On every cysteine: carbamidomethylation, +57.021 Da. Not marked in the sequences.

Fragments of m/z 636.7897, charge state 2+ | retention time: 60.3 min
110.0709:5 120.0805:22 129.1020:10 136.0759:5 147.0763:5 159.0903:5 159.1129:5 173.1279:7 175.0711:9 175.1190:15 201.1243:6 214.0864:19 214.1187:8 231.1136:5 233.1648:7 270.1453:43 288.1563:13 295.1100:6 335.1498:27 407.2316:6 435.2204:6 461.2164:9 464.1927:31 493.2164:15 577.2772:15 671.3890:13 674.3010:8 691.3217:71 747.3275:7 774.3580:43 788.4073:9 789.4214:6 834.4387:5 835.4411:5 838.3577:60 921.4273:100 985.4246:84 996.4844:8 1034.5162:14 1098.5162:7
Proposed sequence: SSIFM[+15.9949]NLECR
Confidence in the match: 0.99
Also possible: none found
Molecular formula: C52H85N15O18S2; Precursor error: +0.8 ppm; Matched intensity: 84%; Bonds covered: 8 of 9; Order not shown by the fragments: none
Identified fragments: immonium F = 120.0805; a2 = 147.0763; SI-CO internal = 173.1279; b2 = 175.0711; y1 = 175.1190; SI internal = 201.1243; b3-H2O = 270.1453; b3 = 288.1563; FM[+15.9949] internal = 295.1100; y2 = 335.1498; a4 = 407.2316; b4 = 435.2204; y7-CH4SO++ = 461.2164; y3 = 464.1927; y7++ = 493.2164; y4 = 577.2772; y5-NH3 = 674.3010; y5 = 691.3217; y6-CH4SO = 774.3580; y6 = 838.3577; y7-CH4SO = 921.4273; y7 = 985.4246; y8-CH4SO = 1034.5162; y8 = 1098.5162

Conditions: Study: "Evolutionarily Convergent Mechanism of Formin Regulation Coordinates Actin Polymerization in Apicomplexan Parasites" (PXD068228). organism=Toxoplasma gondii ME49. Proteins were cut into peptides with trypsin. Tandem mass spectra were obtained on Orbitrap Eclipse.